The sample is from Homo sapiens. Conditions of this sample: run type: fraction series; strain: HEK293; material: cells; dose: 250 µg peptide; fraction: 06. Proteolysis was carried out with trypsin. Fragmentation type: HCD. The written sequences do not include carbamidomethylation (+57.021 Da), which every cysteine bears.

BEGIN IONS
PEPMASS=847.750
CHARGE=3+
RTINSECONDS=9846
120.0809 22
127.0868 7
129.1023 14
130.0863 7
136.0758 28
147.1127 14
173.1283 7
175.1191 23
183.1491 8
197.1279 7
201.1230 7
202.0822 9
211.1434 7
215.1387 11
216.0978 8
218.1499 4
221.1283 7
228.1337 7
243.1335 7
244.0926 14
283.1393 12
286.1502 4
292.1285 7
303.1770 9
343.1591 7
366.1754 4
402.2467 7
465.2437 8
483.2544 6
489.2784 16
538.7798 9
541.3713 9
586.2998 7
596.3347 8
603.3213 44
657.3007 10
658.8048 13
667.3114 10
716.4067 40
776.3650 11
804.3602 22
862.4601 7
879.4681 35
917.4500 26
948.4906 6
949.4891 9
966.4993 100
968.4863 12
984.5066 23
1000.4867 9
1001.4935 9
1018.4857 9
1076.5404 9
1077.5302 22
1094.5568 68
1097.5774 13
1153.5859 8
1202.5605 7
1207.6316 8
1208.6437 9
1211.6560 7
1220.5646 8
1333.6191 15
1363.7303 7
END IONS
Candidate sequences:
1. LEYHNFLTSNNLQSYLNSVQR as its M+1 isotope	85%
Molecular formula: C112H170N32O36 | Intensity explained: 71% | Cleavages seen: 15 of 20 | Protein's organism: Homo sapiens | Precursor neutral mass: 2540.228 Da (M+1 peak) | Residues the ladder does not order: L1-E2, Y3-N5, S9-N11
Fragment assignments: [(120.08, "immonium F"), (136.08, "immonium Y"), (175.12, "y1"), (202.08, "SN internal"), (215.14, "a2"), (216.10, "QS internal"), (228.13, "NL internal"), (243.13, "b2"), (286.15, "y2-NH3"), (303.18, "y2"), (402.25, "y3"), (489.28, "y4"), (538.78, "y9-H2O^2"), (586.30, "y5-NH3"), (603.32, "y5"), (657.30, "b5"), (658.80, "b11-NH3^2"), (667.31, "b11^2"), (716.41, "y6"), (804.36, "b6"), (879.47, "y7"), (917.45, "b7"), (948.49, "y8-H2O"), (949.49, "y8-H2O 13C"), (966.50, "y8"), (1000.49, "b8-H2O"), (1001.49, "b8-H2O 13C"), (1018.49, "b8"), (1076.54, "y9-H2O"), (1077.53, "y9-NH3"), (1094.56, "y9"), (1202.56, "b10-NH3"), (1207.63, "y10"), (1208.64, "y10 13C"), (1333.62, "b11")]